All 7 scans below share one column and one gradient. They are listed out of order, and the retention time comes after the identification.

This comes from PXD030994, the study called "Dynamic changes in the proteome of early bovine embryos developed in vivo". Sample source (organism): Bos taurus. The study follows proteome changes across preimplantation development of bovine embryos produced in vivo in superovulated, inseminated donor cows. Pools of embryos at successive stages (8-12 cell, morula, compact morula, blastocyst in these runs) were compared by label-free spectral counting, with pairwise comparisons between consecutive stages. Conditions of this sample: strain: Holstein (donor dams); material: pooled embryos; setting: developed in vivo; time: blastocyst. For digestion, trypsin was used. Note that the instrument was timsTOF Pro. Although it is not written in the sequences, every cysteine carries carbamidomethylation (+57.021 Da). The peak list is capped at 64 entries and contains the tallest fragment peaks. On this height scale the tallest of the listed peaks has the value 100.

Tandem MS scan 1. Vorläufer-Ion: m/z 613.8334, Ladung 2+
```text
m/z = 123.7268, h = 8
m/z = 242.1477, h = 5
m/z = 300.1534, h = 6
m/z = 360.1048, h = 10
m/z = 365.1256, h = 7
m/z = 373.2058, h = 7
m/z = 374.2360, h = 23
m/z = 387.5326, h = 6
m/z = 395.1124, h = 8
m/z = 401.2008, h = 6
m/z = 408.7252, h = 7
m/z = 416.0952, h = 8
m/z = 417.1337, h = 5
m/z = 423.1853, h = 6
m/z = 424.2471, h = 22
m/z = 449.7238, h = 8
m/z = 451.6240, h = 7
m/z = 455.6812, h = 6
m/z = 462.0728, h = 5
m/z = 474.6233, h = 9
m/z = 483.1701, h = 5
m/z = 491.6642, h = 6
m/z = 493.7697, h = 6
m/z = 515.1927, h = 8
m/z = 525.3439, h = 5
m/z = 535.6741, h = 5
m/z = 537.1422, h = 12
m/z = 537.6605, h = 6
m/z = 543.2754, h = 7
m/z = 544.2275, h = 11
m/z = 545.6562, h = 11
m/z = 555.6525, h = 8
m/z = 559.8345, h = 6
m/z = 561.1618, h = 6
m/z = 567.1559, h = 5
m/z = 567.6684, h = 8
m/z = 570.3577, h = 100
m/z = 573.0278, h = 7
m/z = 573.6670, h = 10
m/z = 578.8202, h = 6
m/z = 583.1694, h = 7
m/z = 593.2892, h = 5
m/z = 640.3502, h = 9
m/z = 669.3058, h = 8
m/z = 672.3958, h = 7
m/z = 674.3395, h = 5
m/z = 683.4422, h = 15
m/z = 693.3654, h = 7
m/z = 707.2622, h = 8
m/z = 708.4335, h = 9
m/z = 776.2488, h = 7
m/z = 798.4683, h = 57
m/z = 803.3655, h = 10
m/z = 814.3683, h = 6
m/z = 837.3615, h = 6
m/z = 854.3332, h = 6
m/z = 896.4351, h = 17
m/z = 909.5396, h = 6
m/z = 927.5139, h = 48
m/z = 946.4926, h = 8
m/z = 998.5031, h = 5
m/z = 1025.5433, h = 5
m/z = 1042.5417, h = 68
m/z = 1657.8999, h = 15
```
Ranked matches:
  ALDEDLPVNIK (confident)
What each peak is: y3 = 374.24; y5 = 570.36; y6 = 683.44; y7 = 798.47; y8 = 927.51; y9 = 1042.54; b3 = 300.15; b5 = 544.23; internal-DED = 360.10
Eluted at 57.9 min

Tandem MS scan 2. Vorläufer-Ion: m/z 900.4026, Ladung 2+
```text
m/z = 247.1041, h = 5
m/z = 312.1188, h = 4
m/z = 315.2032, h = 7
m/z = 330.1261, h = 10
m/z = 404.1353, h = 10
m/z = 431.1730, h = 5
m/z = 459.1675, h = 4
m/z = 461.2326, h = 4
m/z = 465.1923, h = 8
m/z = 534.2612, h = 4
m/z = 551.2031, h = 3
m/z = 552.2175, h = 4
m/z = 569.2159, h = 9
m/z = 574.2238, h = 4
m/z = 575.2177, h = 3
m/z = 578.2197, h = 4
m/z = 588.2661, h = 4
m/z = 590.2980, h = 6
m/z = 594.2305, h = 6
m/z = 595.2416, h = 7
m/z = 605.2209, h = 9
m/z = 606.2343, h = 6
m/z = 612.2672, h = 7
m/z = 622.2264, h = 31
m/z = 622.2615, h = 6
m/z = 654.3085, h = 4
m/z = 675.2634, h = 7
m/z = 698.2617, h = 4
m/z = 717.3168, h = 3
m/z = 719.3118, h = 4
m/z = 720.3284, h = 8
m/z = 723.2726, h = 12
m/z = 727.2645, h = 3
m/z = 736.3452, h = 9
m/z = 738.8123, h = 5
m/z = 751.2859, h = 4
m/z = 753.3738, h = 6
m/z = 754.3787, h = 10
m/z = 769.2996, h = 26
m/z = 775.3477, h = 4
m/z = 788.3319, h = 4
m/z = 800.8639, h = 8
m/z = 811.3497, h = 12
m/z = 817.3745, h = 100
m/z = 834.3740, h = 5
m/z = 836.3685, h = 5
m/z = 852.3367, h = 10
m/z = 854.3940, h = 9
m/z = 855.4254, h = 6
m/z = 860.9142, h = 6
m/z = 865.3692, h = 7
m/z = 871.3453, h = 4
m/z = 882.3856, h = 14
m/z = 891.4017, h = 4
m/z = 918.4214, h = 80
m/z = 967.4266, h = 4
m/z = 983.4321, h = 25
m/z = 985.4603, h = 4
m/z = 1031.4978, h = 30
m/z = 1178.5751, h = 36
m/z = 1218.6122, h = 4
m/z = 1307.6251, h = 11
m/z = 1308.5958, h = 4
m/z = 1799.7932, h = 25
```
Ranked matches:
  AEEYEFLTPM[Oxidation]EEAPK (confident)
What each peak is: y3 = 315.20; y6 = 720.33; y7 = 817.37; y8 = 918.42; y9 = 1031.50; y10 = 1178.58; y11 = 1307.63; y11++ = 654.31; b3 = 330.13; b5 = 622.23; b6 = 769.30; b7 = 882.39; b8 = 983.43; y7-CH4SO = 753.37; b3-H2O = 312.12; b6-H2O = 751.29; a7 = 854.39; precursor-H2O++ = 891.40; precursor = 1799.79
Eluted at 56.9 min

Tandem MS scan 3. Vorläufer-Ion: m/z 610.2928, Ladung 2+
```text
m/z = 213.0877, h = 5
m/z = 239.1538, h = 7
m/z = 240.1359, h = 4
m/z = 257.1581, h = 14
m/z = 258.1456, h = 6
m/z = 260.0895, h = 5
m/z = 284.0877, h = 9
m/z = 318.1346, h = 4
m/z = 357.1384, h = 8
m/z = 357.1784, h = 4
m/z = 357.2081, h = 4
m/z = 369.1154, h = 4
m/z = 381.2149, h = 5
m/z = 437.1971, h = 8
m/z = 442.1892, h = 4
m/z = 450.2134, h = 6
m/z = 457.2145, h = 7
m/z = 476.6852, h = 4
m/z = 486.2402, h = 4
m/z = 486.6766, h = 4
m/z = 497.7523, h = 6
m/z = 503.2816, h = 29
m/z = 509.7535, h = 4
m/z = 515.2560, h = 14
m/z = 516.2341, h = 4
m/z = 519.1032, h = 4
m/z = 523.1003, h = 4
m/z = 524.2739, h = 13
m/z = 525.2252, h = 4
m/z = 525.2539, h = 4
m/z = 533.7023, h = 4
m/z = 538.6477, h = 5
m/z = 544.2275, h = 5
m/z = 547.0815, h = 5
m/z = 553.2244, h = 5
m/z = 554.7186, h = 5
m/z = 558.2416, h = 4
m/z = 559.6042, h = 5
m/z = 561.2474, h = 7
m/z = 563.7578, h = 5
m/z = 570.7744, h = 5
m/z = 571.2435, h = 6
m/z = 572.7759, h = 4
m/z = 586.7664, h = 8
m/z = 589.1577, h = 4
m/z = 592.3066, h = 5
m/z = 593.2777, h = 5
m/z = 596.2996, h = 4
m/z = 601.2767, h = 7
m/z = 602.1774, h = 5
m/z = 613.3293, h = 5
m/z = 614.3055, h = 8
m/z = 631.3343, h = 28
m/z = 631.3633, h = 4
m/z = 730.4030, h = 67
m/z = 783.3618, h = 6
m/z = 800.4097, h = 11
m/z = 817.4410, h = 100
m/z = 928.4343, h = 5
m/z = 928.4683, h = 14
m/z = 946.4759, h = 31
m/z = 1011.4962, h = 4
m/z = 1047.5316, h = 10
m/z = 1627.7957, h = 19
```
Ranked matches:
  GDTESVQDIQK (confident)
What each peak is: y4 = 503.28; y5 = 631.33; y6 = 730.40; y7 = 817.44; y8 = 946.48; y9 = 1047.53; y9++ = 524.27; y2-H2O = 257.16; y2-NH3 = 258.15; y5-H2O = 613.33; y5-NH3 = 614.31; y7-NH3 = 800.41; y8-H2O = 928.47; y9-H2O++ = 515.26; y10-H2O++ = 572.78; b6-H2O = 571.24; precursor-H2O++ = 601.28; internal-QDI = 357.18
Eluted at 15.4 min

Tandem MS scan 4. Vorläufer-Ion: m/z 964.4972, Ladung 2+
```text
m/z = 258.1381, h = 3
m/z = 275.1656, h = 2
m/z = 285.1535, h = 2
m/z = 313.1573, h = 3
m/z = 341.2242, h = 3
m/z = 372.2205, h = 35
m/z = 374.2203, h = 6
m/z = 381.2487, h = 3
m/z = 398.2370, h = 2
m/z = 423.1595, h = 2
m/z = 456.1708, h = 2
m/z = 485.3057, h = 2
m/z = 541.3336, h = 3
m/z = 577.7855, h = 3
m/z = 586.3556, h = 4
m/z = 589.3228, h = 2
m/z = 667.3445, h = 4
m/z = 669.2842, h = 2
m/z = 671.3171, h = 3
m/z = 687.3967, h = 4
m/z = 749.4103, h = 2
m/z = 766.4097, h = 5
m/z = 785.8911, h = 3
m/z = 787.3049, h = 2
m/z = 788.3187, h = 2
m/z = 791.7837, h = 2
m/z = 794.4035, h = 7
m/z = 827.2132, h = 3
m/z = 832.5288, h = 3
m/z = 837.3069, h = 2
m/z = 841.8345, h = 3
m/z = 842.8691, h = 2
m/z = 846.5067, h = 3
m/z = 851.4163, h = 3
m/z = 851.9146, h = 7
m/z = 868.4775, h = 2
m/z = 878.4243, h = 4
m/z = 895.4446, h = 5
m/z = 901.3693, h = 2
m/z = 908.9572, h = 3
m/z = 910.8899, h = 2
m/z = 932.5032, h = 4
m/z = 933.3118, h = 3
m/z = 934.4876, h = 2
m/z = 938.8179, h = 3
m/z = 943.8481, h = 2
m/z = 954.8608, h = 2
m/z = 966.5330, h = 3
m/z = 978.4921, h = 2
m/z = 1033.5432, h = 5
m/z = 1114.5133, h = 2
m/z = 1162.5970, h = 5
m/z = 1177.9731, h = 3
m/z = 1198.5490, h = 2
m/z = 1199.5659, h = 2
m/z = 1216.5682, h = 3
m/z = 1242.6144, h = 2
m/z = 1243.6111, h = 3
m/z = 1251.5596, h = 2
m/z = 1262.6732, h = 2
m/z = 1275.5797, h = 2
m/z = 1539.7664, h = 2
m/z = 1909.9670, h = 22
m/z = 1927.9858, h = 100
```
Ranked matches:
  LLNGPGDVETGTSTTIPQK (confident)
What each peak is: y3 = 372.22; y4 = 485.31; y5 = 586.36; y6 = 687.40; y9 = 932.50; y10 = 1033.54; y11 = 1162.60; y16++ = 794.40; y17++ = 851.42; b3 = 341.22; b4 = 398.24; b7 = 667.34; b8 = 766.41; b9 = 895.44; y16-NH3++ = 785.89; b9-NH3 = 878.42; b10-H2O = 978.49; b16-NH3 = 1539.77; precursor = 1927.99; internal-LNG = 285.15
Eluted at 47.4 min

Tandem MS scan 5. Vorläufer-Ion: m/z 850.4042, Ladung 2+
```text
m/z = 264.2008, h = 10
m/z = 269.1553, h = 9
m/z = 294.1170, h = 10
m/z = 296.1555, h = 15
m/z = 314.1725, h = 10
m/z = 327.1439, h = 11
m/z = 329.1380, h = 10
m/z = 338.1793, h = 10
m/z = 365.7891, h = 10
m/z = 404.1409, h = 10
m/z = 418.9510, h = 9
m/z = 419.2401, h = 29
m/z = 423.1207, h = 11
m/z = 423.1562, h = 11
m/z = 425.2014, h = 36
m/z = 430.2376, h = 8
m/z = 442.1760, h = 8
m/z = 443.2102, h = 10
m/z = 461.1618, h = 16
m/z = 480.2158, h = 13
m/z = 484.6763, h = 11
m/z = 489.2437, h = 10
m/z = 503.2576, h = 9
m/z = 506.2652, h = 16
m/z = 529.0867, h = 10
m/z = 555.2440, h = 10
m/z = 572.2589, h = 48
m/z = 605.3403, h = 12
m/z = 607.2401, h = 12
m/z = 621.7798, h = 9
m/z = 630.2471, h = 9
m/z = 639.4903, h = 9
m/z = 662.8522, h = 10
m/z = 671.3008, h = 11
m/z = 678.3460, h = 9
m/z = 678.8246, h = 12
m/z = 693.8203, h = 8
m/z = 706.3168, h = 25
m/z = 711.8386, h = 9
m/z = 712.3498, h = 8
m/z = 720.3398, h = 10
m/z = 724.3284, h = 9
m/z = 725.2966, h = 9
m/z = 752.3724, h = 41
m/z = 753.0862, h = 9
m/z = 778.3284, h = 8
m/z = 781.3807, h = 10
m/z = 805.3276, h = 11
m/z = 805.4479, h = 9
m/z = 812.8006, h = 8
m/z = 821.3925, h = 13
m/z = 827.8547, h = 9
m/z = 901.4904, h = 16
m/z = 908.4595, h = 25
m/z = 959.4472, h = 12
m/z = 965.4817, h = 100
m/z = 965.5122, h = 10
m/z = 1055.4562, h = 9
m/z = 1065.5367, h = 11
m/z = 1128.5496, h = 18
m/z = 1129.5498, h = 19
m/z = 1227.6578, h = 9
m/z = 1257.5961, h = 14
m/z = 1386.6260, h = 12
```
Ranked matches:
  EIAEEYGGVM[Oxidation]VSFPR (confident)
What each peak is: y3 = 419.24; y4 = 506.27; y5 = 605.34; y6 = 752.37; y8 = 908.46; y9 = 965.48; y10 = 1128.55; y11 = 1257.60; y12 = 1386.63; y12++ = 693.82; b3 = 314.17; b4 = 443.21; b5 = 572.26; y4-NH3 = 489.24; y9-CH4SO = 901.49; y13-H2O++ = 720.34; b3-H2O = 296.16; b4-H2O = 425.20; y10 iso1 = 1129.55
Eluted at 66.4 min

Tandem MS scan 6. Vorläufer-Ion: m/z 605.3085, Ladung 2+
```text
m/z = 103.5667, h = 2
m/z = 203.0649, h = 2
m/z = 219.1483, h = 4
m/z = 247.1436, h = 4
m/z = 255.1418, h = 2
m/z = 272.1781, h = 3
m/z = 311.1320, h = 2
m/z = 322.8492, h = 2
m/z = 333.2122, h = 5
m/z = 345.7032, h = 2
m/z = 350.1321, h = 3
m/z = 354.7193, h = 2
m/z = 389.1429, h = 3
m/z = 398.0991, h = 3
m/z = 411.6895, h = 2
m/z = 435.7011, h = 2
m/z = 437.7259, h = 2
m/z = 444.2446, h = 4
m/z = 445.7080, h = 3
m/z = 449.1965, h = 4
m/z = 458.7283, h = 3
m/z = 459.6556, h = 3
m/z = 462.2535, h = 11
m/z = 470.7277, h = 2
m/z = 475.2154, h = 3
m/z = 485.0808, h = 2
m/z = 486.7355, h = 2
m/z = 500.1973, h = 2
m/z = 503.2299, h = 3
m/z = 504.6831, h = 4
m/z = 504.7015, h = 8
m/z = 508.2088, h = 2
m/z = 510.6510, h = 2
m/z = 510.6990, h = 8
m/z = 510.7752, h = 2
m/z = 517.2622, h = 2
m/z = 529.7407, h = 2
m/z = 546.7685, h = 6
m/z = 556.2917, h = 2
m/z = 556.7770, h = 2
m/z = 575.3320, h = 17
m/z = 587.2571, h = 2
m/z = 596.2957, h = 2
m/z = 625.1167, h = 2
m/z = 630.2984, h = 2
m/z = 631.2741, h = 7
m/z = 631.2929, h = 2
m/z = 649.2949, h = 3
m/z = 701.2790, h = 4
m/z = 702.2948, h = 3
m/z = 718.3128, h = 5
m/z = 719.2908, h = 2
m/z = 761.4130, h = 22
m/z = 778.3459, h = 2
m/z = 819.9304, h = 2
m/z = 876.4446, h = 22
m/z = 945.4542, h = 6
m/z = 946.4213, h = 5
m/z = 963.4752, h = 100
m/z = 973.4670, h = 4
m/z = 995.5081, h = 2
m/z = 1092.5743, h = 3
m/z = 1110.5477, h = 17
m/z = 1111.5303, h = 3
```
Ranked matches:
  VFSDWLESVK (confident)
What each peak is: y3 = 333.21; y4 = 462.25; y5 = 575.33; y6 = 761.41; y7 = 876.44; y8 = 963.48; y9 = 1110.55; b2 = 247.14; b4 = 449.20; y4-H2O = 444.24; y8-H2O = 945.45; y9-H2O++ = 546.77; b8-H2O = 946.42; a2 = 219.15; precursor-H2O++ = 596.30; internal-SD = 203.06; internal-FSD = 350.13; internal-SDW = 389.14
Eluted at 71.2 min

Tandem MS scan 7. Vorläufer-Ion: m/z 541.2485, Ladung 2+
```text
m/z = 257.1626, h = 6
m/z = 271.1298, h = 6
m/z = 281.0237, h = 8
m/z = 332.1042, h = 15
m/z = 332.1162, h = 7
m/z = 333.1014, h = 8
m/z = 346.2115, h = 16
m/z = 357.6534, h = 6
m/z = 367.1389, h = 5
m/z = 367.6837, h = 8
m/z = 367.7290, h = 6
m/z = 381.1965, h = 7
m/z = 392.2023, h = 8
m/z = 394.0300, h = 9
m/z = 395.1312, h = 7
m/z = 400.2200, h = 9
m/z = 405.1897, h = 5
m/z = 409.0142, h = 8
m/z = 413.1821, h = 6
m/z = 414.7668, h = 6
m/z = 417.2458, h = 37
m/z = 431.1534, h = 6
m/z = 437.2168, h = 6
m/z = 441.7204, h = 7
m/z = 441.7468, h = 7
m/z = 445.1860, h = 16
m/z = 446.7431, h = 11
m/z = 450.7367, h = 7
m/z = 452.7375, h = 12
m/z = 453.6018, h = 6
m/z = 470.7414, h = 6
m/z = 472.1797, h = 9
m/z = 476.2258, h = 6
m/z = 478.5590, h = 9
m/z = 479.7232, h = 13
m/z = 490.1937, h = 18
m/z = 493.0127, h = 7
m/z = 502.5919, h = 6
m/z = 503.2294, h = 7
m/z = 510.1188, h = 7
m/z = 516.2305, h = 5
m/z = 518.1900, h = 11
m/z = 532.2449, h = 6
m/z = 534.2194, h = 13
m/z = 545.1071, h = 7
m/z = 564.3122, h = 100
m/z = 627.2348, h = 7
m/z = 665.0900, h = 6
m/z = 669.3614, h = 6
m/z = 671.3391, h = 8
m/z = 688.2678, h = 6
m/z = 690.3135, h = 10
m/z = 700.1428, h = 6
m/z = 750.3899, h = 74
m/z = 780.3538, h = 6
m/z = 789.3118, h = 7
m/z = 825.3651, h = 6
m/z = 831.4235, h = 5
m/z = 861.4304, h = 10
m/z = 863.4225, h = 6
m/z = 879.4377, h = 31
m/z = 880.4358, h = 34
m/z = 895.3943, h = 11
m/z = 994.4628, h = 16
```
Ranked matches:
  SDEWFAAQK (confident)
What each peak is: y3 = 346.21; y4 = 417.25; y5 = 564.31; y6 = 750.39; y7 = 879.44; y8 = 994.46; b3 = 332.10; b4 = 518.19; y2-H2O = 257.16; y4-NH3 = 400.22; y7-H2O = 861.43; b7-H2O = 789.31; a4 = 490.19; precursor-H2O++ = 532.24; internal-WFA = 405.19; internal-DEW = 431.15; internal-WFAA = 476.23; y7 iso1 = 880.44
Eluted at 33.4 min